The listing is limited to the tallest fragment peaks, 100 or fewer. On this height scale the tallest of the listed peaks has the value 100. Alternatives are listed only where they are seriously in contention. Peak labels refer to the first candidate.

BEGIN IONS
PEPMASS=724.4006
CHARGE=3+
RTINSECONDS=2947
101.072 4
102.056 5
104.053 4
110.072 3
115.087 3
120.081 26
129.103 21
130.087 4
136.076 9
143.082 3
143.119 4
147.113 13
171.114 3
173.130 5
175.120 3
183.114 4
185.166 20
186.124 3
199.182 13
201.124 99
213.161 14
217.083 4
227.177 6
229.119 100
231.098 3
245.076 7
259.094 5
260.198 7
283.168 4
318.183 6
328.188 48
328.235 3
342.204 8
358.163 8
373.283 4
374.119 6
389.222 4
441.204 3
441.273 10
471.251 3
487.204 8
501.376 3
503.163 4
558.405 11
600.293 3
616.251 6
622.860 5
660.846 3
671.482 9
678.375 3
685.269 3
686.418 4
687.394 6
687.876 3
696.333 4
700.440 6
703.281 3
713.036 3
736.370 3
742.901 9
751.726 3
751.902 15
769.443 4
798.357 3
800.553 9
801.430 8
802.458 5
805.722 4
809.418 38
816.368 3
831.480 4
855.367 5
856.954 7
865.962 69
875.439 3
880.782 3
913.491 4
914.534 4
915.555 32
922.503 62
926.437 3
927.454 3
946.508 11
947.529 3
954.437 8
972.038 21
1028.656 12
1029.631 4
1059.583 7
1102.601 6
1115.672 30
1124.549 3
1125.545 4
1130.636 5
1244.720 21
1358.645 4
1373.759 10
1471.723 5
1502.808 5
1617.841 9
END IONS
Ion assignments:
immonium E 102.056
y1-H2O 129.103
y1-NH3 130.087
internal LG-CO 143.119
y1 147.113
internal LG 171.114
internal LV-CO 185.166
internal GK 186.124
internal IL-CO 199.182
a2 201.124
internal LV 213.161
internal ES 217.083
internal IL 227.177
b2 229.119
internal EE-CO 231.098
internal DE 245.076
internal EE 259.094
y2 260.198
b3 328.188
internal ILD 342.204
internal LDE 358.163
y3 373.283
internal DEE 374.119
b4 441.273
internal ILDE 471.251
internal LDEE 487.204
y4 501.376
internal DEEE 503.163
y5 558.405
y11++ 622.860
y6 671.482
y12-H2O++ 678.375
y13-H2O++ 742.901
y13++ 751.902
y14++ 809.418
y15-H2O++ 856.954
y15++ 865.962
y16-H2O++ 913.491
y8 915.555
y16++ 922.503
y17++ 972.038
y10 1115.672
b10-H2O 1125.545
y11 1244.720
y12 1373.759
y13 1502.808
y14 1617.841
Peptide matches:
  DLVILDEEESIDELGKLIK (confidence 0.99)
Mods: none
Chemical formula: C96H163N21O35
Precursor mass error: +8.2 ppm
Backbone bonds with an ion: 15 of 18
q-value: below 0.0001
From protein: CBS domain Related protein (MMP0420, Q6M051)
Location: 61-79
Residues whose order the peaks leave open: D1-L2, S10-I11, D12-E13
Likely also present: YYRDEQVIGMIDGILNAAK, 3+, precursor 723.71. Ions: y7 686.418, b6 855.367, y9 914.534, b7 954.437, y11 1102.601, b9 1124.549

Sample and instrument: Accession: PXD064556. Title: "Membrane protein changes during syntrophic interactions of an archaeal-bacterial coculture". Species in the dataset: Nitratidesulfovibrio vulgaris str. Hildenborough and Methanococcus maripaludis S2. Sample conditions: material: whole cells; medium: CCMA medium, anaerobic, 37 °C; time: stationary phase. Peptides were produced with trypsin as the protease. Measured on Orbitrap Exploris 480 (HCD).